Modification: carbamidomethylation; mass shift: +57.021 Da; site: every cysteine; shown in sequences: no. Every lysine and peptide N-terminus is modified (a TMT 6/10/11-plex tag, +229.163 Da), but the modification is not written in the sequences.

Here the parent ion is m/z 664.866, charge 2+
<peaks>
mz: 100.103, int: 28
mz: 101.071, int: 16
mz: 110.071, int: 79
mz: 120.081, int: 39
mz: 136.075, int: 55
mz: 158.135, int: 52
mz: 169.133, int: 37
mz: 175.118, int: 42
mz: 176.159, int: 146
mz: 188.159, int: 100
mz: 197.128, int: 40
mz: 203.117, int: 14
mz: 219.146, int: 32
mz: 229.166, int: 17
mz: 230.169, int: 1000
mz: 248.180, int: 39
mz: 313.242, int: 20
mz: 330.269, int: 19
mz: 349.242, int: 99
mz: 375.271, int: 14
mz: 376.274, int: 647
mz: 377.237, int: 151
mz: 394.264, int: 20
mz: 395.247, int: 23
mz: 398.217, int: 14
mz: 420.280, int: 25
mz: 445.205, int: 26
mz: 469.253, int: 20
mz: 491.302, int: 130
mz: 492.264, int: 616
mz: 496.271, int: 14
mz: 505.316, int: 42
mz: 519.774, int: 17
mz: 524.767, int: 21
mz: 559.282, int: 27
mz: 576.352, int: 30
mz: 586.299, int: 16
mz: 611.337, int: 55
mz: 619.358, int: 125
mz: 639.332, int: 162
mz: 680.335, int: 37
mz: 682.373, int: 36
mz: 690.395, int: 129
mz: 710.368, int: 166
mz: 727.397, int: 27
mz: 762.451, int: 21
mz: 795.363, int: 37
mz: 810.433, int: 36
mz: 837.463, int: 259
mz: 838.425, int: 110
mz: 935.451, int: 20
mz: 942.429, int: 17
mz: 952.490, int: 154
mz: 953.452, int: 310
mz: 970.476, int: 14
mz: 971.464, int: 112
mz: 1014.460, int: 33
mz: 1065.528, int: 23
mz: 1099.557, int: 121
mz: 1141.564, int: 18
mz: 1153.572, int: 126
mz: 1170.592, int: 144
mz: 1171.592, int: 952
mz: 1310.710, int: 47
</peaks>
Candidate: FDFAQDK
Probability correct: 99%
Other possibilities: -
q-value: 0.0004
Protein match: VWFA domain-containing protein (NEMVEDRAFT_v1g242423, A7S2L7)
Position in protein: 241-247
Species: Nematostella vectensis
Order not shown by the fragments: none
What each peak is: {"376.274": "y1 +K", "491.302": "y2 +D", "619.358": "y3 +Q", "690.395": "y4 +A", "837.463": "y5 +F", "952.490": "y6 +D", "377.237": "b1 +F", "492.264": "b2 +D", "639.332": "b3 +F", "710.368": "b4 +A", "838.425": "b5 +Q", "953.452": "b6 +D", "935.451": "b6-H2O", "349.242": "a1", "611.337": "a3", "682.373": "a4", "810.433": "a5", "101.071": "imm(Q)", "120.081": "imm(F)", "230.169": "intact tag"}

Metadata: The sample material stems from Nematostella vectensis. Sample details: material: decellularized mesoglea (extracellular matrix). The proteins underwent trypsin digestion. Mass spectrometer used: Q Exactive.